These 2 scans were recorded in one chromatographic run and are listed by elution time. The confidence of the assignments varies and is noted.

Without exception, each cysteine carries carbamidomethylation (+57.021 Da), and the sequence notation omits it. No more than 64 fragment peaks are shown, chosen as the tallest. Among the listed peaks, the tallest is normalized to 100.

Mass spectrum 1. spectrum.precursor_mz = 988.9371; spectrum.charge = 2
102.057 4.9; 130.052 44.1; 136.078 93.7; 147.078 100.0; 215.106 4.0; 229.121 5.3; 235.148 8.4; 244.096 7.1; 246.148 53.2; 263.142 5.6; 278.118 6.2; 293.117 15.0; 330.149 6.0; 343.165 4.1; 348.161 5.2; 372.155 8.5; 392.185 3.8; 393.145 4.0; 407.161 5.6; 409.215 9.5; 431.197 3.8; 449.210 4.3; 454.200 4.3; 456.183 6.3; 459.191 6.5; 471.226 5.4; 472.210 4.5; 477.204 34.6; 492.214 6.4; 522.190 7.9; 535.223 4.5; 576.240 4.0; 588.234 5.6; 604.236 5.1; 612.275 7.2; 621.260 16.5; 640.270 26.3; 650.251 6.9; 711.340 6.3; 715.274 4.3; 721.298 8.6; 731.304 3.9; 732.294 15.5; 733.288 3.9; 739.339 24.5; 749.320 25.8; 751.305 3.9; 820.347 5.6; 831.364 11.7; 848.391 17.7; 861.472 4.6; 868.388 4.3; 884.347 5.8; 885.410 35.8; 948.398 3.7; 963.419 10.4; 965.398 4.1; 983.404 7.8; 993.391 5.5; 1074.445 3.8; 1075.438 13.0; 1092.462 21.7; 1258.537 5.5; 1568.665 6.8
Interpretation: VDYNEQVDEPSYEYVQ
Assignment confidence: confident
Modified residues: none; Error: +13.8 ppm; Bonds covered: 10 of 15; Source protein: HesB/YadR/YfhF family protein (RAK27_16580, A0AAW9K3B3); Taxon: Carnobacterium maltaromaticum
Fragment assignments:
  102.057 immonium E
  130.052 y1-NH3
  136.078 immonium Y
  147.078 y1
  215.106 b2
  229.121 y2-NH3
  235.148 YV-CO internal
  244.096 NE internal
  246.148 y2
  263.142 YV internal
  278.118 YN internal
  293.117 YE internal
  330.149 PSY-H2O internal
  343.165 QVD internal
  348.161 PSY internal
  372.155 NEQ internal
  392.185 y3-NH3
  393.145 DYN internal
  407.161 YNE internal
  409.215 y3
  456.183 YEY internal
  471.226 NEQV internal
  472.210 EQVD internal
  477.204 EPSY internal
  492.214 b4
  522.190 DYNE internal
  535.223 YNEQ internal
  604.236 b5-NH3
  621.260 b5
  640.270 PSYEY internal
  731.304 b6-H2O
  732.294 b6-NH3
  739.339 PSYEYV internal
  749.320 b6
  831.364 b7-NH3
  848.391 b7
  868.388 y7-NH3
  885.410 y7
  963.419 b8
  1074.445 b9-H2O
  1075.438 b9-NH3
  1092.462 b9
  1258.537 b11-H2O
  1568.665 b13

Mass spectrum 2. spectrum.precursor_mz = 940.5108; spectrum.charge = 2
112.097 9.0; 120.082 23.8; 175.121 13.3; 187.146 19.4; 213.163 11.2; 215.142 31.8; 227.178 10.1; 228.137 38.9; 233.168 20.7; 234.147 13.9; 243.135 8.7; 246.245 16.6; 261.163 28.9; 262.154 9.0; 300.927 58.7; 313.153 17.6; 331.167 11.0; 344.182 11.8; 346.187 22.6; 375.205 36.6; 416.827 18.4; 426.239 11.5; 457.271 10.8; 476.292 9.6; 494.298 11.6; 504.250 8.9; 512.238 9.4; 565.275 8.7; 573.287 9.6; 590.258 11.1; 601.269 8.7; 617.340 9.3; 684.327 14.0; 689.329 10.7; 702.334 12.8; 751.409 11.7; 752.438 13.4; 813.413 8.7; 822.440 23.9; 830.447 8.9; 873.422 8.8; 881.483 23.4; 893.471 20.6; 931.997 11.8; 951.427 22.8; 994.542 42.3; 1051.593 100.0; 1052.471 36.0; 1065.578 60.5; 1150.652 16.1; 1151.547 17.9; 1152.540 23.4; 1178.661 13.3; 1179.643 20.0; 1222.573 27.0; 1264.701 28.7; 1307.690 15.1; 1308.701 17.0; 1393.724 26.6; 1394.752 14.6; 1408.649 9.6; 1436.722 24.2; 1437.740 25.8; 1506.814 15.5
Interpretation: unidentified
Seems to contain ions of: IGSSVEEIATAAEQFLSK/2 at m/z 940.50, with y4 494.298, b6 573.287, b7 702.334, y7 822.440, y8 893.471, y12 1307.690, y13 1436.722

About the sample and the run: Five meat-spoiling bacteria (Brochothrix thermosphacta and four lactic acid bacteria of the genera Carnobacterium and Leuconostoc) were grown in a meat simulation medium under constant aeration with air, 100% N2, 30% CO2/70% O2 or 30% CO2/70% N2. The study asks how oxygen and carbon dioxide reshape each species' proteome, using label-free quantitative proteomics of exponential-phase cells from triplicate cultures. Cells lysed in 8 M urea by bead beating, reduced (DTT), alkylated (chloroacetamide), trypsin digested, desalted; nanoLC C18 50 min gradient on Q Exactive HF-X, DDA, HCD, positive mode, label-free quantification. Conditions of this sample: material: bacterial cells; medium: meat simulation medium; time: exponential growth phase. Proteins were proteolysed with trypsin. The peptide ions were fragmented by HCD; the mass spectrometer was Q Exactive HF-X.